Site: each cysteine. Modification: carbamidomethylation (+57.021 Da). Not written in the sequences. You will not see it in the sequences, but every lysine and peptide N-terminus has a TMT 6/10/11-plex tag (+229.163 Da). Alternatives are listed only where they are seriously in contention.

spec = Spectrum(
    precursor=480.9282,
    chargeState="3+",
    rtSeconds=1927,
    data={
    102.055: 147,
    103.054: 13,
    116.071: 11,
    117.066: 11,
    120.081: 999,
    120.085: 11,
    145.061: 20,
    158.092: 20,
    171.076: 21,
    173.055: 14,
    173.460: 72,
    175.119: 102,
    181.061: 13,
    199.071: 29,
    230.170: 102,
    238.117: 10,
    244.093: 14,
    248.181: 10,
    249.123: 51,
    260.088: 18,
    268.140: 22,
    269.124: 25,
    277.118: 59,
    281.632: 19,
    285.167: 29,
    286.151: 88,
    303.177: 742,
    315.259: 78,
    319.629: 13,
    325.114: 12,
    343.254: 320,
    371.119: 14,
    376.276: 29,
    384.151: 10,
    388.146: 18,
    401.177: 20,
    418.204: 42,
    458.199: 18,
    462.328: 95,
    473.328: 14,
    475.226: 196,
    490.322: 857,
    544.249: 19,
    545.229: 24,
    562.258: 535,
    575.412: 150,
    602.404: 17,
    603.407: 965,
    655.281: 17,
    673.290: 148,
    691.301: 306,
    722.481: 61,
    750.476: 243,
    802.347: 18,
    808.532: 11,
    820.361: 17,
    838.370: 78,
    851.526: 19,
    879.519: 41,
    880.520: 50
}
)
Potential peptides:
1. LFLFESGDQR | firm
Mods: only the fixed ones | Molecular formula: C63[13C]4H102N15[15N]O19 | Precursor error: +1.1 ppm | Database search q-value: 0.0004 | Order taken from the database: none
Identified fragments: 102.055 [E immonium] | 117.066 [internal SG-CO] | 120.081 [F immonium] | 145.061 [internal SG] | 158.092 [y1-NH3] | 173.055 [internal GD] | 175.119 [y1] | 230.170 [cleaved tag] | 238.117 [y4(2+)] | 244.093 [internal DQ] | 249.123 [internal FE-CO] | 260.088 [internal SGD] | 277.118 [internal FE] | 281.632 [y5(2+)] | 285.167 [y2-H2O] | 286.151 [y2-NH3] | 303.177 [y2] | 315.259 [a1] | 343.254 [b1] | 388.146 [internal SGDQ] | 401.177 [y3-NH3] | 418.204 [y3] | 458.199 [y4-NH3] | 462.328 [a2] | 475.226 [y4] | 490.322 [b2] | 544.249 [y5-H2O] | 545.229 [y5-NH3] | 562.258 [y5] | 575.412 [a3] | 603.407 [b3] | 673.290 [y6-H2O] | 691.301 [y6] | 722.481 [a4] | 750.476 [b4] | 820.361 [y7-H2O] | 838.370 [y7] | 851.526 [a5] | 879.519 [b5]

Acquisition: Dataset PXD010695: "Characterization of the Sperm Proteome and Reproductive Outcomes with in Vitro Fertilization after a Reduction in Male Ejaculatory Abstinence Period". The sample was sourced from Homo sapiens. Recorded for this sample: material: sperm from semen; clinical group: normal. The proteins underwent trypsin digestion. Precursors were fragmented using HCD; instrument: Orbitrap Fusion.